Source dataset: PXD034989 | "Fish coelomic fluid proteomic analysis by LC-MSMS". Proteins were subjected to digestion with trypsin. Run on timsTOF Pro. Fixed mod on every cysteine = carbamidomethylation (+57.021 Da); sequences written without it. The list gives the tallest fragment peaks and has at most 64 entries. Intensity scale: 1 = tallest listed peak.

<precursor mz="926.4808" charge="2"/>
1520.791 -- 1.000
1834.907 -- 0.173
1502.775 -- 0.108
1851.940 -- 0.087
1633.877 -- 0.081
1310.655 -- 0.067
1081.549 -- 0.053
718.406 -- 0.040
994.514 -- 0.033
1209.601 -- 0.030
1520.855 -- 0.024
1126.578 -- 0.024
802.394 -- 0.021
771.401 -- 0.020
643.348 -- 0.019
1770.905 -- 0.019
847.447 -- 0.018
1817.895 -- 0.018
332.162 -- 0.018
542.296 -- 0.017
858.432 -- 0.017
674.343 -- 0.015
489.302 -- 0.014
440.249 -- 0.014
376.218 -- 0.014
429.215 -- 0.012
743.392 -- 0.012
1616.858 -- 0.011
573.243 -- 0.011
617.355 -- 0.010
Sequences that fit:
* SMIPLTQSFETQLTQK: 0.99
Error: +1.2 ppm; Intensity explained: 85%; Bond coverage: 12 of 15; Protein: Apolipoprotein A-IV (LOC116047179, A0A8C9X325); Observed mass: 1850.947 Da
Annotated peaks:
  1520.791 y13
  1502.775 y13-H2O
  1851.940 prec
  1633.877 y14
  1310.655 y11
  1081.549 y9
  718.406 y6
  994.514 y8
  1209.601 y10
  771.401 b7
  643.348 b6
  847.447 y7
  332.162 b3
  542.296 b5
  858.432 b8
  674.343 int(PLTQSF)
  489.302 y4
  440.249 int(PLTQ)
  376.218 y3
  429.215 b4
  1616.858 y14-NH3
  617.355 y5